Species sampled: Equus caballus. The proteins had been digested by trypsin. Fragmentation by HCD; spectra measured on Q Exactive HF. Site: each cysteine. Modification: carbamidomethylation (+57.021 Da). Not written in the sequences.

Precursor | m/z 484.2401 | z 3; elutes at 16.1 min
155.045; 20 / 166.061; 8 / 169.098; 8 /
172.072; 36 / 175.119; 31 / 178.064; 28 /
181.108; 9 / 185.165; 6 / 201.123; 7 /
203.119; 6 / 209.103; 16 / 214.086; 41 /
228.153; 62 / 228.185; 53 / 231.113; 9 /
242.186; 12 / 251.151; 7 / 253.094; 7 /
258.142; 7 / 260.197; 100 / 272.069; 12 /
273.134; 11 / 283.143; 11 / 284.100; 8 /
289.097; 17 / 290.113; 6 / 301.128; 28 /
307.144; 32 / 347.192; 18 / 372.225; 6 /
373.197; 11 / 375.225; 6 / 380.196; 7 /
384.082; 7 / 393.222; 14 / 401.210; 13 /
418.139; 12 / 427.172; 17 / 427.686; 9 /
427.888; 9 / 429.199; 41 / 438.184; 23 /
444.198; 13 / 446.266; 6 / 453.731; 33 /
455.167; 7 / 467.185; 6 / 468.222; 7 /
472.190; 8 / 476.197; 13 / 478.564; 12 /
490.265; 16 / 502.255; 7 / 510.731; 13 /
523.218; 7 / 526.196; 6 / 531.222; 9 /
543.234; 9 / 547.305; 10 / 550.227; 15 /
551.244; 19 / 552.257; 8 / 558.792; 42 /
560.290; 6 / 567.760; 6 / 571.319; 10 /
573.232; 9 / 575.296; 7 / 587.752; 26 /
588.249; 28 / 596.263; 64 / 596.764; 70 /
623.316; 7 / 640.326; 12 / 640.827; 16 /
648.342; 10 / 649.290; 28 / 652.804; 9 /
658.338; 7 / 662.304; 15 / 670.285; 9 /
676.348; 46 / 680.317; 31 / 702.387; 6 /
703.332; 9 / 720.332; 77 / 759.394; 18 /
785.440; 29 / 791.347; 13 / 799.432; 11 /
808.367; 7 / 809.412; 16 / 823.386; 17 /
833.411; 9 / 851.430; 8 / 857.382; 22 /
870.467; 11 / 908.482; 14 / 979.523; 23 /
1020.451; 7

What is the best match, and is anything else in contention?
* GNYHAVYRDDLK [secure, 99%]

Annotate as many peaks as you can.
| m/z | ion |
|---|---|
| 155.045 | b2-NH3 |
| 172.072 | b2 |
| 242.186 | y2-H2O |
| 260.197 | y2 |
| 307.144 | a3 |
| 375.225 | y3 |
| 444.198 | a4 |
| 455.167 | b4-NH3 |
| 472.190 | b4 |
| 478.564 | precursor-NH3+++ |
| 490.265 | y8++ |
| 543.234 | b5 |
| 550.227 | internal YRDD |
| 558.792 | y9++ |
| 587.752 | b10-NH3++ |
| 588.249 | b10-NH3++ 13C |
| 596.263 | b10++ |
| 596.764 | b10++ 13C |
| 640.326 | y10++ |
| 640.827 | y10++ 13C |
| 652.804 | b11++ |
| 809.412 | y6 |
| 908.482 | y7 |
| 979.523 | y8 |
Likely co-fragmented peptide: CQELMCK [z=2] - b2 289.097, b3 418.139, y3 438.184, b4 531.222, y6 808.367